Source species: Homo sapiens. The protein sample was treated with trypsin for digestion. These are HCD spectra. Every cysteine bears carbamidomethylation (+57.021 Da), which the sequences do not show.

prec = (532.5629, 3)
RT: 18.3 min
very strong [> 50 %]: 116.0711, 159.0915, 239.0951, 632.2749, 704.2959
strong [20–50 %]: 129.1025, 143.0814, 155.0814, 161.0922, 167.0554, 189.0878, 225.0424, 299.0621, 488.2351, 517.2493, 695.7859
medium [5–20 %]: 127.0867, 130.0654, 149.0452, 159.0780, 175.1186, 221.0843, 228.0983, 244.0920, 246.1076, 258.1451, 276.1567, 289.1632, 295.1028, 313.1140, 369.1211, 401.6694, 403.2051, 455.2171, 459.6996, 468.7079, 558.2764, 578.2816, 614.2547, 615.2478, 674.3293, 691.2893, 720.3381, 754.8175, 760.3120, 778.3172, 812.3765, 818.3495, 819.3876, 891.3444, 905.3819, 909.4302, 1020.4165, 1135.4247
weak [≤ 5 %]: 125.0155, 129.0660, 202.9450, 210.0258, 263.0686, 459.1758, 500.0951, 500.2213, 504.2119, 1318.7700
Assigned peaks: 175.12: y1, 289.16: y2, 403.21: y3, 517.25: y4, 632.27: y5, 818.35: y6, 905.38: y7, 1020.42: y8, 1135.42: y9, 704.30: y12 2+, 754.82: y13 2+, 189.09: b2, 246.11: b3, 691.29: b7, 778.32: b8, 500.22: y4-NH3, 614.25: y5-H2O, 615.25: y5-NH3, 695.79: y12-NH3 2+, 228.10: b3-H2O, 760.31: b8-H2O, 161.09: a2, 159.08: internal TG, 159.09: immonium W
First choice: STGSKN[Deamidated]DSWDNNNR (confidence 0.99)
Molecular formula: C62H94N22O28
Share of listed intensity explained: 43%
Cleavages seen: 12 of 13
Observed mass: 1594.667 Da